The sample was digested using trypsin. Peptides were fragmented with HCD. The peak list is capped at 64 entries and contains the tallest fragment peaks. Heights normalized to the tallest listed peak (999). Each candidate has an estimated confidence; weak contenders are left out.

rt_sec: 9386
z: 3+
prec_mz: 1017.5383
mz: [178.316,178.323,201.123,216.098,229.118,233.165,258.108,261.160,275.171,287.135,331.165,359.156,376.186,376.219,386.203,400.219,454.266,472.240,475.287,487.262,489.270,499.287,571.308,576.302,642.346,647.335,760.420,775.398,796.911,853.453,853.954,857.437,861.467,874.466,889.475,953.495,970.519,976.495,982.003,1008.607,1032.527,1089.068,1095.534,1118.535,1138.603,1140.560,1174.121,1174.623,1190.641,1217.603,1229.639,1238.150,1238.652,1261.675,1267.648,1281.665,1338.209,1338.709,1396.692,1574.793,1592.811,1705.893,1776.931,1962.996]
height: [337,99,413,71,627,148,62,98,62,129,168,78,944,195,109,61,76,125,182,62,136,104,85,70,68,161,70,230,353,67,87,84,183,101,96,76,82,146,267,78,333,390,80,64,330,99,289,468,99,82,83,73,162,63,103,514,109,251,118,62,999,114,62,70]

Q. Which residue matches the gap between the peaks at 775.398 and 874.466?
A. The spacing comes out at 99.068. That corresponds to valine (V), residue mass 99.068.

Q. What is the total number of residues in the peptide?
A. 28 residues long.

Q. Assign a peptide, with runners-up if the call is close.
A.
- DLFISQAVLTGEALPVEKYDTLGDVTQK - 0.99

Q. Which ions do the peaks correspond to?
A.
275.171	y(2)+
376.219	y(3)+
475.287	y(4)+
647.335	y(6)+
760.420	y(7)+
861.467	y(8)+
976.495	y(9)+
1267.648	y(11)+
1396.692	y(12)+
1592.811	y(14)+
796.911	y(14)++
1705.893	y(15)+
853.453	y(15)++
1776.931	y(16)+
953.495	y(17)++
1962.996	y(18)+
982.003	y(18)++
1032.527	y(19)++
1089.068	y(20)++
1138.603	y(21)++
1174.121	y(22)++
1238.150	y(23)++
1281.665	y(24)++
229.118	b(2)+
376.186	b(3)+
489.270	b(4)+
576.302	b(5)+
775.398	b(7)+
874.466	b(8)+
1574.793	y(14)-H2O+
1229.639	y(23)-NH3++
857.437	b(8)-NH3+
970.519	b(9)-NH3+
201.123	a(2)+
216.098	int. SQ
233.165	int. LF-CO
258.108	int. GEA
261.160	int. LF
287.135	int. SQA
359.156	int. TGEA
386.203	int. SQAV
400.219	int. ISQA
454.266	int. PVEK
853.954	y(15)++ M+1
1174.623	y(22)++ M+1
1238.652	y(23)++ M+1

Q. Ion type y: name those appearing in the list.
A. y2, y3, y4, y6, y7, y8, y9, y11, y12, y14, y15, y16, y17, y18, y19, y20, y21, y22, y23 and y24.

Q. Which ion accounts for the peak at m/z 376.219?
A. m/z 376.219 is due to y(3)+, that is, the last 3 residues (TQK), charge 1+.

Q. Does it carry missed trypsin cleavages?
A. Uncut after K18; total 1.

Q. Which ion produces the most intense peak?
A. Peak at m/z 1592.811, assigned y(14)+: the last 14 residues (PVEKYDTLGDVTQK), charge 1+.